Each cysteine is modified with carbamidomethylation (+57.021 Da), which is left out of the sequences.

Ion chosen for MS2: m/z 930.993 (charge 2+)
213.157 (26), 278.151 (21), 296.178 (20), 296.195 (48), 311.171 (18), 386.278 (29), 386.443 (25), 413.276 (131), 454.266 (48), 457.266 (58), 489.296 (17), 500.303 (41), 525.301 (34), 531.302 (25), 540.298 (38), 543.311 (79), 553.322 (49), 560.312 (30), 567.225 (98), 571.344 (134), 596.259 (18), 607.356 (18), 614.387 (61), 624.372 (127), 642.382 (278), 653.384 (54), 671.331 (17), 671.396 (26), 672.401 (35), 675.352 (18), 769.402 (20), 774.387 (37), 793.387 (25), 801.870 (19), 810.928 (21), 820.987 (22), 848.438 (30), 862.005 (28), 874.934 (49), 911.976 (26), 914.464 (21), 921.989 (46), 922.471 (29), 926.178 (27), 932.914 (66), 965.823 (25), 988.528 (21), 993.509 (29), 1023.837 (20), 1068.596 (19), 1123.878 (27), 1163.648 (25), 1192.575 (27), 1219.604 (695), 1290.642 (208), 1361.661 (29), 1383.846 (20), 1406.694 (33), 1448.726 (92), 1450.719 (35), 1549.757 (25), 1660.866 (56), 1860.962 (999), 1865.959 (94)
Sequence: VTLVSAAPEK[Lactyl]LICEMK (0.90)
Elemental formula: C81H141N19O26S2
Species: Mus musculus
Measured neutral mass: 1859.971 Da
Ion assignments:
y2 278.151
y4 567.225
y6 793.387
y7 993.509
y9 1219.604
y10 1290.642
y11 1361.661
y12 1448.726
y13++ 774.387
y14 1660.866
b4 413.276
b5 500.303
b6 571.344
b7 642.382
b10 1068.596
b3-H2O 296.195
b7-H2O 624.372
b11-H2O 1163.648
a7 614.387
prec-H2O++ 921.989
prec-NH3++ 922.471
internal-LV 213.157
internal-PEK[Lactyl]L 540.298
internal-PEK[Lactyl]LI 653.384

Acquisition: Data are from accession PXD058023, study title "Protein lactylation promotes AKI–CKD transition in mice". organism=Mus musculus. Sample details: material: kidney. Peptides were produced with trypsin as the protease. For these measurements the instrument was timsTOF Pro. Peaks come from MaxQuant's processed lists, in which most multiply charged fragments are given as 1+.